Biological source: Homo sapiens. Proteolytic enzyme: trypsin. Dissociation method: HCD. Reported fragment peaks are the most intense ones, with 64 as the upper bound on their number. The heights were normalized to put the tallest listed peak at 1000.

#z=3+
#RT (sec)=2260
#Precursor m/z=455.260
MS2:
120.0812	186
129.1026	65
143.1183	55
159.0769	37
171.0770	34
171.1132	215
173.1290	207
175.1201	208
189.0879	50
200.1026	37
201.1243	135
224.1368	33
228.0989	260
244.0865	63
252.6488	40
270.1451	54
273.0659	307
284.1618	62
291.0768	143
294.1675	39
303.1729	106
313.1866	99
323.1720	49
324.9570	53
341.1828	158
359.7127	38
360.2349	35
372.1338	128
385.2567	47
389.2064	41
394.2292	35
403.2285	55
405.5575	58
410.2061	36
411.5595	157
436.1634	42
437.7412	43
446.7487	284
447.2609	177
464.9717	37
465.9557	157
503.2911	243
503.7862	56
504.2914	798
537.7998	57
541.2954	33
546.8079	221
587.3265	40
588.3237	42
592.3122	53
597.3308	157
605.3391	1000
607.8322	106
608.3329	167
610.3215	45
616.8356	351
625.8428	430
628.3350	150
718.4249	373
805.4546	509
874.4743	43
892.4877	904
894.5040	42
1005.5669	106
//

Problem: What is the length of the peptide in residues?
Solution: 14 amino acid residues.

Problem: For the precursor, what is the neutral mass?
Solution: Subtract 1.00728 from the m/z and multiply the result by 3: 1362.758 Da.

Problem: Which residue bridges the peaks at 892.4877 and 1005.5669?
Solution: The gap is 113.0792, which matches leucine or isoleucine (L/I), residue mass 113.0841.

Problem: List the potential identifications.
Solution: IGTSLSSLTGSGKR
Assignment confidence: confident, 99%
Next best: none close

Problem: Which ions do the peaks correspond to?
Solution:
a(2): 143.1183
GT internal: 159.0769
TS-H2O internal: 171.0770
b(2): 171.1132
SL-CO internal: 173.1290
y(1): 175.1201
TS internal: 189.0879
SL internal: 201.1243
y(4)^2: 224.1368
y(5)^2: 252.6488
y(6)-H2O^2: 294.1675
y(6)^2: 303.1729
b(4)-H2O: 341.1828
y(7)^2: 359.7127
y(3): 360.2349
TSLS internal: 389.2064
y(8)-H2O^2: 394.2292
y(8)^2: 403.2285
y(9)-H2O^2: 437.7412
y(9)^2: 446.7487
y(4): 447.2609
y(10)^2: 503.2911
y(5): 504.2914
y(11)-H2O^2: 537.7998
b(6)-H2O: 541.2954
y(11)^2: 546.8079
y(6)-H2O: 587.3265
y(12)-H2O^2: 588.3237
y(12)^2: 597.3308
y(6): 605.3391
y(13)-H2O^2: 616.8356
y(13)^2: 625.8428
b(7)-H2O: 628.3350
y(7): 718.4249
y(8): 805.4546
y(9)-H2O: 874.4743
y(9): 892.4877
y(10): 1005.5669

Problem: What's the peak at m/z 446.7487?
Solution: The peak at m/z 446.7487 is assigned to y(9)^2, which represents the last 9 residues (SSLTGSGKR), charge 2+.

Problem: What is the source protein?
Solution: Protein phosphatase 1E (PPM1E, Q8WY54), residues 700 to 713.

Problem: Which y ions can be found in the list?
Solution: y1, y3, y4, y5, y6, y7, y8, y9, y10, y11, y12 and y13.